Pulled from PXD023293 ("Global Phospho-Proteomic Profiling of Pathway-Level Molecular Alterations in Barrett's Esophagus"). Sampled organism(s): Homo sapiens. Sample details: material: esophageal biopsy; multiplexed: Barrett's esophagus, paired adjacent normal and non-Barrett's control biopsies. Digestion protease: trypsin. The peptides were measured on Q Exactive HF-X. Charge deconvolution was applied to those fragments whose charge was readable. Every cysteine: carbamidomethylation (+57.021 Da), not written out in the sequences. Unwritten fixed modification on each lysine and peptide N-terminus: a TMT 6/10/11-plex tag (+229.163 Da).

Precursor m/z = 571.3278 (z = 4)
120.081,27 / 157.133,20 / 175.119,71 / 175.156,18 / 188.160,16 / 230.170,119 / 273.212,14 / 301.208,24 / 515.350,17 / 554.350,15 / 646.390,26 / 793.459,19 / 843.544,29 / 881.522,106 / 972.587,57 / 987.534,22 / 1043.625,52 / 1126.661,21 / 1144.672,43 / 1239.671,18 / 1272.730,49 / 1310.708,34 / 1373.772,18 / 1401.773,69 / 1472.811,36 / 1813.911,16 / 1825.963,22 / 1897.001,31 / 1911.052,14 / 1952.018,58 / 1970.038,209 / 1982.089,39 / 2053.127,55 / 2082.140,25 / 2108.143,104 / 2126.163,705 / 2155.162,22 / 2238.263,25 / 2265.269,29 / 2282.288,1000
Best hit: AANKEATQEAFMKR, probability 99%
Modified residues: only the fixed ones; Elemental formula: C91[13C]12H171N24[15N]3O28S; Matched intensity: 58%; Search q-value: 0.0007; Organism: Homo sapiens; Observed mass: 2281.282 Da; Residues the ladder does not order: N3-K4, F11-K13
Interpreted peaks:
120.081,27 "immonium F" / 157.133,20 "none" / 175.119,71 "y1+" / 175.156,18 "none" / 188.160,16 "none" / 230.170,119 "intact tag" / 273.212,14 "a1+" / 301.208,24 "b1+" / 515.350,17 "y2-NH3+" / 554.350,15 "none" / 646.390,26 "y3-NH3+" / 793.459,19 "y4-NH3+" / 843.544,29 "b4+" / 881.522,106 "y5+" / 972.587,57 "b5+" / 987.534,22 "none" / 1043.625,52 "b6+" / 1126.661,21 "b7-H2O+" / 1144.672,43 "b7+" / 1239.671,18 "y8+" / 1272.730,49 "b8+" / 1310.708,34 "y9+" / 1373.772,18 "a9+" / 1401.773,69 "b9+" / 1472.811,36 "b10+" / 1813.911,16 "none" / 1825.963,22 "none" / 1897.001,31 "none" / 1911.052,14 "y12+" / 1952.018,58 "none" / 1970.038,209 "none" / 1982.089,39 "y13+" / 2053.127,55 "none" / 2082.140,25 "none" / 2108.143,104 "none" / 2126.163,705 "none" / 2155.162,22 "none" / 2238.263,25 "none" / 2265.269,29 "none" / 2282.288,1000 "precursor+"